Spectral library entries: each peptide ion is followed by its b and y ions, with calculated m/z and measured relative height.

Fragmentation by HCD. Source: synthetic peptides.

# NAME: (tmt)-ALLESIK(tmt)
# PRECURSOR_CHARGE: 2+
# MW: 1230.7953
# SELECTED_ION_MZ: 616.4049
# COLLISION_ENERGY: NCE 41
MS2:
pk 301.21 1000 "b1"
pk 353.22 10 "y4^2"
pk 376.28 660 "y1"
pk 414.29 810 "b2"
pk 489.36 200 "y2"
pk 527.38 410 "b3"
pk 576.39 450 "y3"
pk 656.42 530 "b4"
pk 705.43 290 "y4"
pk 743.45 350 "b5"
pk 818.52 200 "y5"
pk 856.53 80 "b6"
pk 931.60 150 "y6"

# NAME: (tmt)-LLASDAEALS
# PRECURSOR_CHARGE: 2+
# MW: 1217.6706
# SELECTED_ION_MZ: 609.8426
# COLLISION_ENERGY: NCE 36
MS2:
pk 106.05 20 "y1"
pk 219.13 110 "y2"
pk 343.25 100 "b1"
pk 456.34 170 "b2"
pk 527.38 230 "b3"
pk 614.41 140 "b4"
pk 729.43 1000 "b5"
pk 800.47 760 "b6"
pk 929.51 850 "b7"
pk 1000.55 450 "b8"

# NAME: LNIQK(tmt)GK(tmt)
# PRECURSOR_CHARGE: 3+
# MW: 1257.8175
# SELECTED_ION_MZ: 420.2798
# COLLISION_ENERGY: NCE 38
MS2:
pk 228.13 530 "b2"
pk 341.22 60 "b3"
pk 376.28 150 "y1"
pk 395.78 830 "y3^2"
pk 433.30 490 "y2"
pk 459.81 1000 "y4^2"
pk 516.35 660 "y5^2"
pk 573.37 250 "y6^2"

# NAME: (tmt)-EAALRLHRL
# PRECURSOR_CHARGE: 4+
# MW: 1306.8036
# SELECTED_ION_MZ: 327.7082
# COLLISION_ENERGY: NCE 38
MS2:
pk 213.13 10 "y3^2"
pk 288.20 120 "y2"
pk 347.73 580 "y5^2"
pk 359.21 1000 "b1"
pk 385.74 20 "b5^2"
pk 404.27 200 "y6^2"
pk 425.26 320 "y3"
pk 430.25 300 "b2"
pk 439.79 160 "y7^2"
pk 475.31 30 "y8^2"
pk 501.29 70 "b3"
pk 538.35 210 "y4"
pk 614.37 10 "b4"

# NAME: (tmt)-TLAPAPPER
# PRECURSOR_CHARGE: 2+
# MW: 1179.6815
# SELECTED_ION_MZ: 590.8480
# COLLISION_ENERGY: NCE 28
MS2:
pk 175.12 830 "y1"
pk 331.22 500 "b1"
pk 401.21 30 "y3"
pk 444.30 410 "b2"
pk 498.27 210 "y4"
pk 515.34 1000 "b3"
pk 612.39 50 "b4"
pk 666.36 780 "y6"
pk 683.43 770 "b5"
pk 737.39 260 "y7"
pk 780.48 20 "b6"
pk 850.48 220 "y8"
pk 1006.58 220 "b8"